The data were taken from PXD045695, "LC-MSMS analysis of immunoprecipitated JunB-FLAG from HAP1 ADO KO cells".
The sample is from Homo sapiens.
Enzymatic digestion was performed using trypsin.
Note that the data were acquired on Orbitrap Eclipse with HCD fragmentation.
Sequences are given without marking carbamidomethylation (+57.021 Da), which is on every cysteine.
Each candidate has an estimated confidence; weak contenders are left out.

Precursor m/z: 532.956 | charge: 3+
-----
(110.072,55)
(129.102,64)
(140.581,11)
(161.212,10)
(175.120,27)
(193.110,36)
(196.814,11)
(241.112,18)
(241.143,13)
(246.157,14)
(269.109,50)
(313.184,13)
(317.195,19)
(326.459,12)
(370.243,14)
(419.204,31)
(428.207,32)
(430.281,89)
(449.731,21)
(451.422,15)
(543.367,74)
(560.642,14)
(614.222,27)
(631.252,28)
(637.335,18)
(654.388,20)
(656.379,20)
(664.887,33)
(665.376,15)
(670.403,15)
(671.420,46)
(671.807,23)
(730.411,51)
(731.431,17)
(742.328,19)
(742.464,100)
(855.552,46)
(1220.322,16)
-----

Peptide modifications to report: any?
No.

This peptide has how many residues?
14 amino acid residues.

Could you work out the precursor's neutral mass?
The calculation (m/z − 1.00728) × 3 returns 1595.846 Da.

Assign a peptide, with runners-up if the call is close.
- HMESEKLAQILAAR, confident, 99%

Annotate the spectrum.
y7 742.464, y4 430.281, y5 543.367, imm H 110.072, y13^2+ 730.411, b2 269.109, y8 855.552, y6 671.420, y12^2+ 664.887, b7^2+ 428.207, b7-H2O^2+ 419.204, y1 175.120, b5 614.222, y12-NH3^2+ 656.379, y6-NH3 654.388, b6 742.328, y3 317.195, a2 241.112, y2 246.157

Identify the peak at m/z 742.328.
m/z 742.328 is due to b6, that is, the first 6 residues (HMESEK), charge 1+.